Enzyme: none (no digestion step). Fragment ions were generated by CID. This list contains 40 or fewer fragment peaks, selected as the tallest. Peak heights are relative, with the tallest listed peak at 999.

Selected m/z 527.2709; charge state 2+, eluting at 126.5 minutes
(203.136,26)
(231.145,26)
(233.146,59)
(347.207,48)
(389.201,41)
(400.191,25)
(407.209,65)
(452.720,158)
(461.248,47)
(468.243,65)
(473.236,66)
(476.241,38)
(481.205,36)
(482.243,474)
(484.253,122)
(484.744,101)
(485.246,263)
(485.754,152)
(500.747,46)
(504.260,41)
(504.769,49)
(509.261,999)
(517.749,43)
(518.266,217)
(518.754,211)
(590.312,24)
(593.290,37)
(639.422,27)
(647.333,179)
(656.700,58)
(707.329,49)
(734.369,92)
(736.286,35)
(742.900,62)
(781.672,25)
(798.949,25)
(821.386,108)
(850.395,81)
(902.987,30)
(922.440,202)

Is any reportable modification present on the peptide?
No, none.

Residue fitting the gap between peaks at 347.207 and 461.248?
The residue mass of asparagine (N) is 114.043, which matches the gap of 114.041.

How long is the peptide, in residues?
9 residues in total.

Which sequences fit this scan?
KAFNWSSTL
Confidence: 99%

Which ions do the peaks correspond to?
518.266	precursor-H2O²⁺
518.754	precursor-NH3²⁺
922.440	b8
647.333	b5
452.720	b8-H2O²⁺
821.386	b7
734.369	b6
407.209	y4
233.146	y2
707.329	y6
347.207	b3
461.248	b4
389.201	y4-H2O
593.290	y5

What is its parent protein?
Zinc finger protein 718 (ZNF718, Q3SXZ3), residues 374 to 382; the same sequence is also encoded elsewhere (other genes: 8).